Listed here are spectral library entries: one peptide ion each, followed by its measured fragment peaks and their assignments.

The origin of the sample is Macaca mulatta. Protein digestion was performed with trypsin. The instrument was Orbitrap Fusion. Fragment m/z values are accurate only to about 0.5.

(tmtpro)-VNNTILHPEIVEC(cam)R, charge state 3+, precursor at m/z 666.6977
321.17(6)
335.12(14) (y2)
342.73(7)
358.17(7)
414.73(11)
429.03(11)
451.33(10)
452.18(6)
511.17(7)
520.22(17) (y8^2)
520.73(7)
532.95(6)
534.78(8)
547.30(9)
548.79(41) (b7^2)
549.35(27)
586.16(9)
630.62(8)
630.92(10)
631.27(10)
632.26(6)
645.22(28)
645.57(15)
645.90(9)
646.25(9)
649.27(8)
650.25(6)
650.90(6)
654.93(9)
655.34(7)
657.81(8)
658.33(14) (y5-H2O)
676.33(7) (y5)
679.30(7)
684.35(17) (y11^2)
685.37(9)
715.36(7) (b4-H2O)
733.34(16) (b4)
734.45(7) (b4 13C)
748.45(9)
767.89(6) (b11^2)
768.38(6)
818.30(6)
832.42(35) (b12^2)
832.93(28)
833.43(10)
846.47(24) (b5)
847.45(9) (b5 13C)
902.09(6)
902.46(100) (y7)
903.43(58) (y7 13C)
904.36(15)
919.51(8)
921.43(8)
921.98(6)
922.47(10)
922.95(7)
959.53(52) (b6)
960.50(26) (b6 13C)
1039.46(18) (y8)
1040.40(13) (y8 13C)
1041.33(6)
1096.61(7) (b7)
1152.48(7) (y9)
P(correct): 99%